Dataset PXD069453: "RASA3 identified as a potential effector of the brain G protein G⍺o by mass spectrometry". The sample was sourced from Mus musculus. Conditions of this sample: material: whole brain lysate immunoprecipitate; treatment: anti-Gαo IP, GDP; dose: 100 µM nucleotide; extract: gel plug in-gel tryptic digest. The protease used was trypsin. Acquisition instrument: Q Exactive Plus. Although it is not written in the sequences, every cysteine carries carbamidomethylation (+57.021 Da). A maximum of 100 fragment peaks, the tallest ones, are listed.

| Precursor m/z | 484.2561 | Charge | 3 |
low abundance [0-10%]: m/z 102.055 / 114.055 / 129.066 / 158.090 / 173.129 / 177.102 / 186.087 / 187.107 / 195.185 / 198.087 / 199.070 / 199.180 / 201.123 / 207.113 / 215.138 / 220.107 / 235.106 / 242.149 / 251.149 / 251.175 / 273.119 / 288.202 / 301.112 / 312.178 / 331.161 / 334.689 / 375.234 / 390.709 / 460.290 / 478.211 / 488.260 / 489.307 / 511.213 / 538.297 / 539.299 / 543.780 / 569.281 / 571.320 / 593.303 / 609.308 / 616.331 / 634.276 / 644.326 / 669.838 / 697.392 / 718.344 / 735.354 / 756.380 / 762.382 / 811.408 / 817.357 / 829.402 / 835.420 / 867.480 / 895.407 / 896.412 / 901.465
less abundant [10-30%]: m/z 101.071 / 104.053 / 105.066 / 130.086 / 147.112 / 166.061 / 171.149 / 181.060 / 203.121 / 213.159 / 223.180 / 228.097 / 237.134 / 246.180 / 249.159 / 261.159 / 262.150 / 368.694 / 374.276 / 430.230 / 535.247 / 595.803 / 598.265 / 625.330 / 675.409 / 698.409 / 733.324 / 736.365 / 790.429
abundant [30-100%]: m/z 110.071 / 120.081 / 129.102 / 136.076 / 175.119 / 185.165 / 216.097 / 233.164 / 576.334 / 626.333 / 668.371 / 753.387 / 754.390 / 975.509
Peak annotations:
- F immonium, 120.081
- a2+, 233.164
- y9+, 975.509
- y1-H2O+, 129.102
- y5+, 576.334
- Q immonium, 101.071
- y7+, 790.429
- y1+, 147.112
- b2+, 261.159
- y1-NH3+, 130.086
- y6+, 675.409
- internal VSDK, 430.230
- y3+, 374.276
- y11++, 595.803
- y2+, 246.180
- y10-NH3++, 543.780
- internal SQG, 273.119
- internal SDK, 331.161
- y4+, 489.307
- internal GQD, 301.112
- y9++, 488.260
- y8-NH3+, 901.465
Candidates:
#1 LFSQGQDVSDKVK [0.99]
Modifications: none
Calculated mass: 1449.7464 Da
Matched intensity: 32%
Cleavages seen: 9 of 12
Source protein: Afadin (Afdn, Q9QZQ1)
Location: 1793-1805
Taxon: Mus musculus
Residues whose order the peaks leave open: L1-F2, S3-Q4, G5-Q6